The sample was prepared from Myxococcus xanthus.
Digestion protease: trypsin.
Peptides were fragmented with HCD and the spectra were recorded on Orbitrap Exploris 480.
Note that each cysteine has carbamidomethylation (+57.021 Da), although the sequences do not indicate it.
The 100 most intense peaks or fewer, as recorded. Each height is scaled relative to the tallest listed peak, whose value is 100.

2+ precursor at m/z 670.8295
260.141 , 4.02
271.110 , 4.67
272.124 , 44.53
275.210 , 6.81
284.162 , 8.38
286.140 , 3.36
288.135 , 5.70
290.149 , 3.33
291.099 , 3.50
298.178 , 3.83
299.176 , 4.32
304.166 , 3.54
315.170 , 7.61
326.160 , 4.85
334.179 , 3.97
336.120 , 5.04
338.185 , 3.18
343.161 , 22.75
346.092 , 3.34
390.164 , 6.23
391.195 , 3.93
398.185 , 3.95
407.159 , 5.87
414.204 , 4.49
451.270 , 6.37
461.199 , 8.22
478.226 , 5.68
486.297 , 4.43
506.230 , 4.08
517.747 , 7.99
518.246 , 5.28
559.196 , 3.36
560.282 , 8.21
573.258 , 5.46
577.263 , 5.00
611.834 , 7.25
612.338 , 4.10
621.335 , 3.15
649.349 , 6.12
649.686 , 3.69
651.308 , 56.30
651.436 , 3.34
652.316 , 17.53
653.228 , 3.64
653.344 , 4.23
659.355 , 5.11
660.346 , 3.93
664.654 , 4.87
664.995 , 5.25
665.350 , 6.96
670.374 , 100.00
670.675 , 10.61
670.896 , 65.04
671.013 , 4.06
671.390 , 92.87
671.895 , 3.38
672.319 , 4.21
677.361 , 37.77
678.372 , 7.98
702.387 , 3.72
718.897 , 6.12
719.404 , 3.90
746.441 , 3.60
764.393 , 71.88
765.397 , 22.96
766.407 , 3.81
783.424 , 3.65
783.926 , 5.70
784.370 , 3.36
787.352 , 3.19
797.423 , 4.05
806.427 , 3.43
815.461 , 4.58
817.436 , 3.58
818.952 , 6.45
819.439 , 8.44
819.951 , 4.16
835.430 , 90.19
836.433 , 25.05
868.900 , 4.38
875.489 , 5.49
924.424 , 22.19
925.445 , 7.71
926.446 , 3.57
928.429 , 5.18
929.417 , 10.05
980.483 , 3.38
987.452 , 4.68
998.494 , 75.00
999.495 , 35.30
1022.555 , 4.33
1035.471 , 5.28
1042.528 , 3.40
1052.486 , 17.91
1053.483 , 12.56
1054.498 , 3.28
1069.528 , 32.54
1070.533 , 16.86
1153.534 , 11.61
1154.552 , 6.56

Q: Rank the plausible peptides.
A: GDVAYASPEYLR 0.99

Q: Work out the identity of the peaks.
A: y(7) at 835.430, y(8) at 998.494, y(6) at 764.393, b(3) at 272.124, y(5) at 677.361, y(8) isotope at 999.495, y(9) at 1069.528, y(7) isotope at 836.433, y(6) isotope at 765.397, b(4) at 343.161, y(9) isotope at 1070.533, y(3) at 451.270, PEY internal at 390.164, y(5)-H2O at 659.355, b(6) at 577.263, VAY internal at 334.179, y(6) 2nd isotope at 766.407, y(8)-H2O at 980.483, DVA internal at 286.140

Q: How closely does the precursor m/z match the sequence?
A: The m/z should be 670.8277 in theory, so the error is +2.7 ppm.